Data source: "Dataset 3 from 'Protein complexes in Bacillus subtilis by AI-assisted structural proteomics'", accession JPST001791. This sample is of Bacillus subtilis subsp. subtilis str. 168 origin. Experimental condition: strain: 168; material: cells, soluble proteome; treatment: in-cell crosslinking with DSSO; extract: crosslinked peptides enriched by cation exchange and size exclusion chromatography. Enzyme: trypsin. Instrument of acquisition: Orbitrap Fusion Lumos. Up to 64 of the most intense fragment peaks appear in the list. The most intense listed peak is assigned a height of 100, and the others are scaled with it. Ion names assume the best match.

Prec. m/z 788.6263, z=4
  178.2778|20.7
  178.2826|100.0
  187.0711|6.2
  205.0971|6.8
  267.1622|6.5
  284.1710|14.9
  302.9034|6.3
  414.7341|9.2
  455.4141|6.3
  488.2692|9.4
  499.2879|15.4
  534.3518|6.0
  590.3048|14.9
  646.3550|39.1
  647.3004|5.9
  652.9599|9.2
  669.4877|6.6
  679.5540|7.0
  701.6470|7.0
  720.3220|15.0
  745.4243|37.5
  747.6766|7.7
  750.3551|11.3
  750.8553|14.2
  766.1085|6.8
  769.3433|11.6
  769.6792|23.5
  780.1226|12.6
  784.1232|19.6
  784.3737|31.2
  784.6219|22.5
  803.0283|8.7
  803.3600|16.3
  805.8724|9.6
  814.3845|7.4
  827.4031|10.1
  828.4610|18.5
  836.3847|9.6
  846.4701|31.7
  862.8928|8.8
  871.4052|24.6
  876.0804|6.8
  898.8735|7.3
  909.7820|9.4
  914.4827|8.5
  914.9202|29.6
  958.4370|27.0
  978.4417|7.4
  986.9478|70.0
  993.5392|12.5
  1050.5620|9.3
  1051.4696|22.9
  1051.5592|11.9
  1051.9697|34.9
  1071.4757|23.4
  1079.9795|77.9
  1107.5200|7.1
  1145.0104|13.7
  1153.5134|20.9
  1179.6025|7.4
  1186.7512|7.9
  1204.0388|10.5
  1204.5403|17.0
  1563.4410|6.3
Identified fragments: y2 +HK (284.1710), y9 (914.4827), y14++ (750.3551), y15++ +Q (814.3845), y16++ +N (871.4052), y17++ +S (914.9202), y18++ +S (958.4370), y19++ +G (986.9478), y20++ +E (1051.4696), y21++ +G (1079.9795), y21+++ (720.3220), y22++ +F (1153.5134), y22+++ (769.3433), y23++ +T (1204.0388), y23+++ (803.0283), b5 (499.2879), b6 +F (646.3550), b7 +V (745.4243), b8 +T (846.4701), b9 +F (993.5392), b10 +G (1050.5620), b11 +E (1179.6025), b11++ (590.3048), y15-NH3++ (805.8724), y16-NH3++ (862.8928), y19-NH3++ (978.4417), y21-NH3++ (1071.4757), y22-NH3++ (1145.0104), b8-H2O (828.4610), b8-H2O++ (414.7341), b9-H2O++ (488.2692), p-H2O++++ (784.1232), p-NH3++++ (784.3737), GE internal (187.0711), FG internal (205.0971), y14++ 13C (750.8553), y22+++ 13C (769.6792), p-NH3++++ 13C (784.6219), y23+++ 13C (803.3600), b10 13C (1051.5592), y20++ 13C (1051.9697), y23++ 13C (1204.5403)
What it could be:
1) KDIAAFVTFGEGSSNQGDFHEGANFAAVHK - fairly confident, 90%
PTMs: none
Molecular formula: C140H203N39O45
Cleavages seen: 14 of 29
Protein: 2-oxoisovalerate dehydrogenase subunit alpha (bfmBAA, P37940)
Organism: Bacillus subtilis